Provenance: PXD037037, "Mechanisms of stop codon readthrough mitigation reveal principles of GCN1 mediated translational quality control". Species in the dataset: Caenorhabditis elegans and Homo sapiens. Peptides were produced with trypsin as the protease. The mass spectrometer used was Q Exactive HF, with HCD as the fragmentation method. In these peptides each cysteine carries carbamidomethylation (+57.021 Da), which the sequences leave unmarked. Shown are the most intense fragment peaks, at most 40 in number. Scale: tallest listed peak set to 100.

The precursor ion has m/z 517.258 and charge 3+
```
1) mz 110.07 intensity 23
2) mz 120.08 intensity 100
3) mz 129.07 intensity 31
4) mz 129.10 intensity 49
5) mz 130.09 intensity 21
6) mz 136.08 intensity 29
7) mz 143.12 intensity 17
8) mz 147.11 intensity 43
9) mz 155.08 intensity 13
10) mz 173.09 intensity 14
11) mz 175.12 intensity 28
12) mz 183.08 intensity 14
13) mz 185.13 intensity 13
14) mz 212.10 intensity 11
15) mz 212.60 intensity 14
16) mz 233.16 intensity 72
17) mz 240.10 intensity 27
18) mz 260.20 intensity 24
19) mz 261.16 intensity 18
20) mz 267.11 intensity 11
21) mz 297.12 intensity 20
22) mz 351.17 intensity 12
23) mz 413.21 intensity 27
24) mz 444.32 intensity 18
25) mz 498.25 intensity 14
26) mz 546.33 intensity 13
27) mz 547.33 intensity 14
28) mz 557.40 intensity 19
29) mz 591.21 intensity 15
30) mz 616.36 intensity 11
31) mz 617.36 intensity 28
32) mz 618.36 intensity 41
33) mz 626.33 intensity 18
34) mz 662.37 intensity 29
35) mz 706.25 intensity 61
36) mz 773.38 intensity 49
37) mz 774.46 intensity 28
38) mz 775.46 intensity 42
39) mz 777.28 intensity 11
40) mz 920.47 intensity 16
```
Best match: none found
Observed mass: 1548.752 Da